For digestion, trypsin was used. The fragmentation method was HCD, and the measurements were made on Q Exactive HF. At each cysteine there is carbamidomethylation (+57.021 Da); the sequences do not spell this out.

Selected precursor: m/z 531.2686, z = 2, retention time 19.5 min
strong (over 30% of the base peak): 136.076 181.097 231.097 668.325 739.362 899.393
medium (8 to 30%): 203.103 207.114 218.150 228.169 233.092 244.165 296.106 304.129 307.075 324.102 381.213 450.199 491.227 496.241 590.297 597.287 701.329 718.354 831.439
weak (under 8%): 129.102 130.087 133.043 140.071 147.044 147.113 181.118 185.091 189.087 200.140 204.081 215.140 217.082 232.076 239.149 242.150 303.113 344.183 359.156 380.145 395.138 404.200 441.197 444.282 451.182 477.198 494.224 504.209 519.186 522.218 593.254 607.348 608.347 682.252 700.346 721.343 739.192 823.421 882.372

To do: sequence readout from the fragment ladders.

The precursor at m/z 531.2686, charge 2+, has a neutral mass of 1060.523 Da.

y series, reading in from the C-terminus, initial value water plus a proton (19.018):
y1 147.113: +128.095 = K
y2 244.165: +97.052 = P
y3 404.200: +160.035 = C(+57.02)
y4 491.227: +87.027 = S
y5 590.297: +99.070 = V
y6 718.354: +128.057 = Q
y7 831.439: +113.085 = L/I
Whole peptide (MH+) minus the last y ion: 230.09 = a gap that may be E + T, or M + V (this step gives no order)

From the N-terminus, the b series, with one proton (1.007) as its origin:
b2 231.097: +230.090 = a gap that may be E + T, or M + V (this step gives no order)
b3 344.183: +113.086 = L/I

Sequence with mass gaps: (230.090 Da)LQVSCPK. Mass does not tell L from I, so L stands for either.

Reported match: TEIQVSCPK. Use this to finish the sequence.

TE weighs 230.090, for the gap of 230.090.
Whole peptide: calculated 1060.522 Da, measured 1060.523.

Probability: 99%
Assigned peaks: y1-H2O 129.102 | y1-NH3 130.087 | immonium C(cam) 133.043 | y1 147.113 | a2 203.103 | b2 231.097 | y2 244.165 | b3 344.183 | y3 404.200 | y4 491.227 | y5 590.297 | y6-H2O 700.346 | y6-NH3 701.329 | y6 718.354 | y7 831.439
Likely interfering peptide: YCAATDYAK (2+), giving y2 218.150 | b2 324.102 | y3 381.213 | b3 395.138 | y4 496.241 | y5 597.287 | y6 668.325 | b6 682.252 | y7 739.362 | y8 899.393